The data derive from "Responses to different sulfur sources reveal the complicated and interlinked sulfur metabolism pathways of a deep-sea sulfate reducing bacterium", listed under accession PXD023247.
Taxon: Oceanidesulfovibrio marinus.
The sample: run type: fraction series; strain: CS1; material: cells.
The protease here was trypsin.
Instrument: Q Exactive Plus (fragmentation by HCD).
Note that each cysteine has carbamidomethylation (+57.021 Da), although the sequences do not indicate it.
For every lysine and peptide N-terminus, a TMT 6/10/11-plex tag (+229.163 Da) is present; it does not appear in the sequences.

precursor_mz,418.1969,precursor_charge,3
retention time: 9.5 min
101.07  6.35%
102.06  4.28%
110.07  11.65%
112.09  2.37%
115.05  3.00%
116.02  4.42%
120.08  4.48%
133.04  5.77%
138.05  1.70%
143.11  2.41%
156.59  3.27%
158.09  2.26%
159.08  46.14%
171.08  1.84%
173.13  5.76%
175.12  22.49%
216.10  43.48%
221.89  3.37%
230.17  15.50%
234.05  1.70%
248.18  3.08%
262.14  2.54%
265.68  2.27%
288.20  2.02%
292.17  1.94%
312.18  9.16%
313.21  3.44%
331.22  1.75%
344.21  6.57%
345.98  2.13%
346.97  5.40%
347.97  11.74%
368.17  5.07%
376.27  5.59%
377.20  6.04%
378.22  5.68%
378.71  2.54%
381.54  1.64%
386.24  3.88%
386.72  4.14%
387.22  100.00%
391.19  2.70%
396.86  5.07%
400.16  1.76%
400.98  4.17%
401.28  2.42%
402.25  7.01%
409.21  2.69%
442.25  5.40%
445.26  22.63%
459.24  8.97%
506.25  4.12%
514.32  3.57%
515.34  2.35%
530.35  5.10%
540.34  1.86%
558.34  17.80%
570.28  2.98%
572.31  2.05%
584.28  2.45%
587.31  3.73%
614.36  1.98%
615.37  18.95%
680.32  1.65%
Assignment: M(ox)ECQFHR - very strong
Modified residues: oxidation on M1; Molecular formula: C49[13C]4H82N15[15N]O15S2; Calculated monoisotopic mass: 1251.5692 Da; Mass error: -0.2 ppm; Intensity explained: 24%; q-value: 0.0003; Species: Oceanidesulfovibrio marinus; Measured neutral mass: 1251.569 Da; Order not fixed by the main ion series: none
Ions assigned:
y1: 175.12
y2: 312.18
y2++: 156.59
y3: 459.24
y4: 587.31
b1: 377.20
b2: 506.25
y1-NH3: 158.09
y4-NH3: 570.28
b2-CH4SO: 442.25
p-CH4SO+++: 396.86
immonium Q: 101.07
immonium E: 102.06
immonium H: 110.07
immonium R-NH3: 112.09
immonium F: 120.08
immonium C(cam): 133.04
tag ion: 230.17